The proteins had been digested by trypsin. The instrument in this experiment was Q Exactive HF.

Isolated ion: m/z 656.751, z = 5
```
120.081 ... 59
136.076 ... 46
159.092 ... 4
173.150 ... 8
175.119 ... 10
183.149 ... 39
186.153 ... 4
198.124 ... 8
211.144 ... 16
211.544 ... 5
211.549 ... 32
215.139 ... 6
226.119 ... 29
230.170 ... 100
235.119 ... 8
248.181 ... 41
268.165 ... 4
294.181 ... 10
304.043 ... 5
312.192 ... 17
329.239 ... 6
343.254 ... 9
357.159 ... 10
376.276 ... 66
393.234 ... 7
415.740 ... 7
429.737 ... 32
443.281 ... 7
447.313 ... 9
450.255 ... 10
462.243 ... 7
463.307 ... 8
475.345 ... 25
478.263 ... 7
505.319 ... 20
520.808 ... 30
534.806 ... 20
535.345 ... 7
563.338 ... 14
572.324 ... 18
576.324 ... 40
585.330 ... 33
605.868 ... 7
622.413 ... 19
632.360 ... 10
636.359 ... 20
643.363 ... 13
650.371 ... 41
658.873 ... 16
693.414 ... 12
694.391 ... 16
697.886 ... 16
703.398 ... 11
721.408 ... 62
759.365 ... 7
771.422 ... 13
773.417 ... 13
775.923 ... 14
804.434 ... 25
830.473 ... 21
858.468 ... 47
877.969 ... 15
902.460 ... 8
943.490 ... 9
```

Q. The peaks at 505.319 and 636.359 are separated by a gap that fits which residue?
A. The spacing comes out at 131.040. That corresponds to methionine (M), residue mass 131.040.

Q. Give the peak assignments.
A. {"y1": 376.276, "y2": 505.319, "y3": 636.359, "y4": 773.417, "y5": 902.460, "y7++": 658.873, "y8++": 694.391, "y9++": 775.923, "y10++": 804.434, "y11++": 877.969, "y12++": 943.490, "b1": 393.234, "b2": 450.255, "b3": 563.338, "b4": 650.371, "b5": 721.408, "b6": 858.468, "b6++": 429.737, "b7++": 478.263, "b8++": 534.806, "b9++": 585.330, "b11++": 697.886, "b4-H2O": 632.360, "b5-H2O": 703.398, "b9-H2O++": 576.324, "a3": 535.345, "a5": 693.414, "a6": 830.473, "internal PI-CO": 183.149, "internal PQ-CO": 198.124, "internal PI": 211.144, "internal IT": 215.139, "internal PQ": 226.119, "internal HP": 235.119, "internal PIT-H2O": 294.181, "internal PIT": 312.192, "internal PQM": 357.159, "imm. F": 120.081, "imm. Y": 136.076, "cleaved tag": 230.170}

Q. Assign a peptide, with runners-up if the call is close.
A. {"[TMT6plex]-YGLSAHPITPQMFGYAGK[TMT6plex]EHMEK[TMT6plex]": 0.99}

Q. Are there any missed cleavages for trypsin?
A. 1 (after K18).

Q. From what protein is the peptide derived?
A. Sterol carrier protein 2 (Scp2, P32020), residues 151 to 173.

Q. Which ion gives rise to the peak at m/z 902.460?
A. The ion at m/z 902.460 is y5, corresponding to the last 5 residues (EHMEK), charge 1+.